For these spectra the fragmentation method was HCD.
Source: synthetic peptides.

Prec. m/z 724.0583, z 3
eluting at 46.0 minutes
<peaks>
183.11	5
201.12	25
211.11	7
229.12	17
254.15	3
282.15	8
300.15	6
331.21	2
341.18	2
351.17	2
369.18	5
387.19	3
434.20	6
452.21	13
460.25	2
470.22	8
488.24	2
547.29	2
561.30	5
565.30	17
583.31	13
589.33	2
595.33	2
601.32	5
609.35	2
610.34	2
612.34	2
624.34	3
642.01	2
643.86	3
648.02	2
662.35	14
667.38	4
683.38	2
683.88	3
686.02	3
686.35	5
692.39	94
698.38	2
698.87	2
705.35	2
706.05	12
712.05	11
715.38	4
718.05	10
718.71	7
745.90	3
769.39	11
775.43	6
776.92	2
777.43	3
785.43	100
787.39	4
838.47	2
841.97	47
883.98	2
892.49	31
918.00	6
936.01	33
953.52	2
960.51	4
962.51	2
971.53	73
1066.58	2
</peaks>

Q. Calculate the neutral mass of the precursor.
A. Subtract 1.00728 from the m/z and multiply the result by 3: 2169.153 Da.

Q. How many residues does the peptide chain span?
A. A total of 20 residues.

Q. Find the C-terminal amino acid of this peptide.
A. The residue is arginine (R).

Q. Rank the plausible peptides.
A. EVASTLWPRGLGQLTTEGVR, secure, 99%

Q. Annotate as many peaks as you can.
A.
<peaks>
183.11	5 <?>
201.12	25 <a2>
211.11	7 <b2-H2O>
229.12	17 <b2>
254.15	3 <?>
282.15	8 <b3-H2O>
300.15	6 <b3>
331.21	2 <y3>
341.18	2 <?>
351.17	2 <?>
369.18	5 <b4-H2O>
387.19	3 <b4>
434.20	6 <?>
452.21	13 <?>
460.25	2 <y4>
470.22	8 <b5-H2O>
488.24	2 <b5>
547.29	2 <?>
561.30	5 <y5>
565.30	17 <?>
583.31	13 <b6-H2O>
589.33	2 <?>
595.33	2 <?>
601.32	5 <b6>
609.35	2 <internal PRGLGQ>
610.34	2 <?>
612.34	2 <?>
624.34	3 <y17+++>
642.01	2 <?>
643.86	3 <y12++>
648.02	2 <y18+++>
662.35	14 <y6>
667.38	4 <?>
683.38	2 <y13-H2O++>
683.88	3 <y13-H2O++ isotope>
686.02	3 <?>
686.35	5 <?>
692.39	94 <y13++>
698.38	2 <b13++>
698.87	2 <?>
705.35	2 <?>
706.05	12 <?>
712.05	11 <?>
715.38	4 <?>
718.05	10 <precursor-H2O+++>
718.71	7 <?>
745.90	3 <?>
769.39	11 <b7-H2O>
775.43	6 <y7>
776.92	2 <y14-NH3++>
777.43	3 <y14-NH3++ isotope>
785.43	100 <y14++>
787.39	4 <b7>
838.47	2 <?>
841.97	47 <y15++>
883.98	2 <y16-NH3++>
892.49	31 <y16++>
918.00	6 <?>
936.01	33 <y17++>
953.52	2 <?>
960.51	4 <y9>
962.51	2 <?>
971.53	73 <y18++>
1066.58	2 <?>
</peaks>